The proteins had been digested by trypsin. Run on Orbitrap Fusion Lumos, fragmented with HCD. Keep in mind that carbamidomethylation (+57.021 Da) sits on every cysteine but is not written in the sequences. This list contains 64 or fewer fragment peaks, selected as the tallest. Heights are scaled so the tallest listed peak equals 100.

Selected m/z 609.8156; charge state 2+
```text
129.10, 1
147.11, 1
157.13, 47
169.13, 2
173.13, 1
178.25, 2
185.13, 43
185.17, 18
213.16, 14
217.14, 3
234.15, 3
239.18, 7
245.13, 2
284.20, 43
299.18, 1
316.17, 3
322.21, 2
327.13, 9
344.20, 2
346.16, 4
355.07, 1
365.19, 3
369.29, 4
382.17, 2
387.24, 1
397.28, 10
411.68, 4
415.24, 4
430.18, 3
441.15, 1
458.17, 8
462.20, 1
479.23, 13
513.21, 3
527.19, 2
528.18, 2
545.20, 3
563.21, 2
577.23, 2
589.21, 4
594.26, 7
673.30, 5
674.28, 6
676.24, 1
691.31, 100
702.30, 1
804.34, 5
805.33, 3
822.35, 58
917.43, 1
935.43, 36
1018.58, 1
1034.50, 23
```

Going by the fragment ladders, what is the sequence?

With a charge of 2+, the precursor at m/z 609.8156 amounts to 1217.617 Da as a neutral molecule.

y series (read from the C-terminus; start 19.018, water plus a proton):
y1 147.11: +128.09 = K
y2 234.15: +87.04 = S
y3 365.19: +131.04 = M
y4 479.23: +114.04 = N
y5 594.26: +115.03 = D
y6 691.31: +97.05 = P
y7 822.35: +131.04 = M
y8 935.43: +113.08 = L/I
y9 1034.50: +99.07 = V
Final y -> MH+: 184.12 = perhaps A + L/I (order unknown)

Beginning at a proton (1.007), read the b ions from the N-terminus:
b2 185.13: +184.12 = perhaps A + L/I (order unknown)
b3 284.20: +99.07 = V
b4 397.28: +113.08 = L/I

What the steps support is {184.12}VLMPDNMSK; they leave the rest open. L is written for L/I.

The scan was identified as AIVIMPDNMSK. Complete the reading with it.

- AI: calculated 184.121, observed 184.12
Its calculated mass is 1217.615 Da, and the precursor gives 1217.617.

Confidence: 0.99
Ion assignments: 147.11 (y1+ +K); 234.15 (y2+ +S); 365.19 (y3+ +M); 479.23 (y4+ +N); 594.26 (y5+ +D); 691.31 (y6+ +P); 346.16 (y6++); 822.35 (y7+ +M); 411.68 (y7++); 935.43 (y8+ +I); 1034.50 (y9+ +V); 185.13 (b2+ +AI); 284.20 (b3+ +V); 397.28 (b4+ +I); 129.10 (y1-H2O+); 462.20 (y4-NH3+); 577.23 (y5-NH3+); 673.30 (y6-H2O+); 674.28 (y6-NH3+); 804.34 (y7-H2O+); 805.33 (y7-NH3+); 917.43 (y8-H2O+); 157.13 (a2+); 369.29 (a4+); 185.17 (IV-CO internal); 213.16 (IV internal); 217.14 (IM-CO internal); 245.13 (IM internal); 327.13 (PDN internal); 344.20 (VIM internal); 458.17 (MPDN internal); 545.20 (PDNMS internal)